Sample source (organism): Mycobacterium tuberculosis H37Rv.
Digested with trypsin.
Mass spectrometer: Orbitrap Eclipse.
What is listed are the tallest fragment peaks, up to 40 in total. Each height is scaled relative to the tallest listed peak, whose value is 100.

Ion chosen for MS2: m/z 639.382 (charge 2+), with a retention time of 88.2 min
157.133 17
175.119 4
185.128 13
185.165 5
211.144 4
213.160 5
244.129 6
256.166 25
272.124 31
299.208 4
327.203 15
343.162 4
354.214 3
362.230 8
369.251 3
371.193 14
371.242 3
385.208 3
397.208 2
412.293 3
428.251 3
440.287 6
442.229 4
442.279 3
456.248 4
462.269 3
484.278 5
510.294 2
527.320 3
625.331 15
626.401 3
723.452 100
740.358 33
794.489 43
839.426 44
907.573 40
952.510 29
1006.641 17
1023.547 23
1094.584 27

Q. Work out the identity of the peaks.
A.
175.119 → y1 +R
371.242 → y3 +PV
442.279 → y4 +A
626.401 → y6 +AL
723.452 → y7 +P
362.230 → y7^2
794.489 → y8 +A
907.573 → y9 +L
1006.641 → y10 +V
272.124 → b3 +DGV
371.193 → b4 +V
484.278 → b5 +L
354.214 → y3-NH3
244.129 → a3
185.165 → internal VL-CO
213.160 → internal VL
369.251 → internal GVVL

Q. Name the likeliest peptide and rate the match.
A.
- DGVVLAPALAPVR (prob. 0.99)
Likely interfering peptide: ALAALVDYTVSR, 2+, precursor 639.86. Ions: b2 185.128, b3 256.166, b4 327.203, b5 440.287, y4 462.269, y5 625.331, y6 740.358, y7 839.426, y8 952.510, y9 1023.547, y10 1094.584